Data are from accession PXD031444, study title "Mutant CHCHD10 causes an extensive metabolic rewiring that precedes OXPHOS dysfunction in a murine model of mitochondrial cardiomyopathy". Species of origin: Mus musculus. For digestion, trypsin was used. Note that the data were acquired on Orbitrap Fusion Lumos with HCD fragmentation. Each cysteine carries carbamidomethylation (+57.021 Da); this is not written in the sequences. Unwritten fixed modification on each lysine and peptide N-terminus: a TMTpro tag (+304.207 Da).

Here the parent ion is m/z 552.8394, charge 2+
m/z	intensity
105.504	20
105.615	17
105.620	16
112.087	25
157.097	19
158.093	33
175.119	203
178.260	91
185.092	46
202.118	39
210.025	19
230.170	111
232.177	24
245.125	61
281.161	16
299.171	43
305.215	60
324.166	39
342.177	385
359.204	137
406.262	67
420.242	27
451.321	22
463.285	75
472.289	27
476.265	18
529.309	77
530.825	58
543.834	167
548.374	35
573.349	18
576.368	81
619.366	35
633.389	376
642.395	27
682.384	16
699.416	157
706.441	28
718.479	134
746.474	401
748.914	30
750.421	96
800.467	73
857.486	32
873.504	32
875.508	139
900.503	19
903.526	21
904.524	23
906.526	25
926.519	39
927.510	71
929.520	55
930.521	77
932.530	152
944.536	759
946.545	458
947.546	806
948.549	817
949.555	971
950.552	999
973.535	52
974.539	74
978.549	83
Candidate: TGIGLPSR
Match confidence: very strong, 99%
Modified residues: only the fixed ones; Elemental formula: C42[13C]7H86N12[15N]2O14; Mass error: +1.7 ppm; Share of listed intensity explained: 28%; Cleavages seen: 6 of 7; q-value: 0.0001; Protein match: Myomesin-1 (Myom1, Q62234); Location: 570-577; Protein's organism: Mus musculus
Ion assignments: 746.474: b5; 342.177: y3-NH3; 633.389: b4; 175.119: y1; 543.834: p-H2O^2+; 699.416: y7; 359.204: y3; 718.479: a5; 576.368: b3; 529.309: y5; 463.285: b2; 406.262: b1; 245.125: y2-NH3; 305.215: whole tag; 548.374: a3; 158.093: y1-NH3; 642.395: y6; 472.289: y4; 112.087: R-NH3 immonium; 682.384: y7-NH3